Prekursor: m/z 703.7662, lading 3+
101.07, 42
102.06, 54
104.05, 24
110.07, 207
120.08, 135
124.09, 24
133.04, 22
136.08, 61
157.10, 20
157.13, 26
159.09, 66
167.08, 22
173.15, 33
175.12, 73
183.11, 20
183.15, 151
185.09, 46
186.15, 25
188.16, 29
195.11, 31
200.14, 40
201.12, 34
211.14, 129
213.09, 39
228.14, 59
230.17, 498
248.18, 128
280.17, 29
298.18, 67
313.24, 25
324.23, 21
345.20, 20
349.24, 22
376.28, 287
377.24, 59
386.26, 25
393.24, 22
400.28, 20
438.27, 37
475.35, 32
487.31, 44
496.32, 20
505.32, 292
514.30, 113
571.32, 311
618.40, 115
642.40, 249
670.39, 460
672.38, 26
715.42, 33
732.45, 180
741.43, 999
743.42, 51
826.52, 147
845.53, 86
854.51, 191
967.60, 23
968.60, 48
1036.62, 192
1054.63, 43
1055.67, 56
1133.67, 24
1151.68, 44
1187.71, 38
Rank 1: (+229.16)-FHGVAILSPLLNIEK(+229.16) (very high)
Precursor mass error: +0.2 ppm | Explained intensity: 85% | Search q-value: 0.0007 | Protein match: Centriolar coiled-coil protein of 110 kDa (CCP110, O43303) | Residues: 38-52 | Organism: Homo sapiens | Observed mass: 2108.277 Da | Residues the ladder does not order: none
Annotated peaks: imm E = 102.06, imm H = 110.07, imm F = 120.08, int GV = 157.10, int SP-H2O = 167.08, int LS-H2O = 183.11, int PL-CO = 183.15, int SP = 185.09, int LN-CO = 200.14, int LS = 201.12, int PL = 211.14, int LN = 228.14, intact tag = 230.17, int LSP-H2O = 280.17, int LSP = 298.18, int PLL = 324.23, a1 = 349.24, y1 = 376.28, b1 = 377.24, int PLLN = 438.27, y2-H2O = 487.31, y2 = 505.32, b2 = 514.30, b3 = 571.32, y3 = 618.40, a4 = 642.40, b4 = 670.39, y4-NH3 = 715.42, y4 = 732.45, b5 = 741.43, a6 = 826.52, y5 = 845.53, b6 = 854.51, b7 = 967.60, b8-H2O = 1036.62, b8 = 1054.63, y7 = 1055.67, b9-H2O = 1133.67, b9 = 1151.68

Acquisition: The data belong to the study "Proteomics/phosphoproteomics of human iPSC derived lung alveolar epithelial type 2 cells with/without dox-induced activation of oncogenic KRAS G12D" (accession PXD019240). Sampled organism(s): Homo sapiens. Conditions of this sample: strain: iPSC line with NKX2-1 GFP and SFTPC tdTomato reporters; material: iPSC-derived alveolar epithelial type 2 cells; genotype: doxycycline-inducible KRAS G12D in AAVS1; extract: whole proteome; tmt mix: doxycycline vs vehicle. The proteins underwent trypsin digestion. These spectra were measured on Q Exactive HF-X. The software merged each recognised isotope cluster into one peak at charge 1.